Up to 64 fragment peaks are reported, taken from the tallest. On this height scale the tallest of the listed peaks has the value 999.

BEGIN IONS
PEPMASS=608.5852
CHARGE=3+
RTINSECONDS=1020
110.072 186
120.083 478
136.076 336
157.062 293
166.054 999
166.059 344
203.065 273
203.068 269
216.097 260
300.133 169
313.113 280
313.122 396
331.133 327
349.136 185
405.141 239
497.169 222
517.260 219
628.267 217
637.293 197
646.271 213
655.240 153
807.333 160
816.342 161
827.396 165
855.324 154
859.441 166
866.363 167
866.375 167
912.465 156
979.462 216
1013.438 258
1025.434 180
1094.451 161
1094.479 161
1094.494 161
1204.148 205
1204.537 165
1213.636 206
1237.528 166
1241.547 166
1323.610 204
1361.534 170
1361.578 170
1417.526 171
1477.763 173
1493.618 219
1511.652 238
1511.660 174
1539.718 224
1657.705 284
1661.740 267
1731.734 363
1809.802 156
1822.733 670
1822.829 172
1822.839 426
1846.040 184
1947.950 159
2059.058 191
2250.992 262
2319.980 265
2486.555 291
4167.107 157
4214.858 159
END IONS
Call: SDSQDLGQHGLEEDFM(ox)
P(correct): 0.90
Modifications: oxidation on M16; Chemical formula: C74H110N20O32S; Monoisotopic mass: 1822.7316 Da; Intensity explained: 22%; Cleavages seen: 5 of 15; Protein: Serglycin (SRGN, P10124); Residues: 142-157; Observed mass: 1822.734 Da
Matched peaks:
- 110.072: Imm-H
- 120.083: Imm-F
- 166.054: y(1)
- 203.065: b(2)
- 313.122: y(2)
- 628.267: b(6)-H2O
- 646.271: b(6)
- 1025.434: b(10)
- 1493.618: b(14)-H2O
- 1511.652: b(14)

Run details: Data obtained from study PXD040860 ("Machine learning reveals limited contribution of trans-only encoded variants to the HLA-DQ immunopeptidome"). Sampled organism(s): Homo sapiens. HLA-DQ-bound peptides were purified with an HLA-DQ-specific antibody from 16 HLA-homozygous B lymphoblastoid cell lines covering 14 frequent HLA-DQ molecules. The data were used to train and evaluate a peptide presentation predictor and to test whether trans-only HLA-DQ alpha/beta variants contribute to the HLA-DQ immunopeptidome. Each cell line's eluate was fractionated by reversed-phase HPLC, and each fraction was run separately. Recorded for this sample: run type: fraction series; strain: IHW09093; material: HLA-homozygous B lymphoblastoid cells; medium: RPMI with 15% fetal bovine serum and sodium pyruvate; extract: HLA-DQ-bound peptides (SPVL3 antibody affinity eluate); fraction: RP-HPLC fraction 22. Peptides analyzed as is, no protease digest. Mass spectrometer: TripleTOF 5600.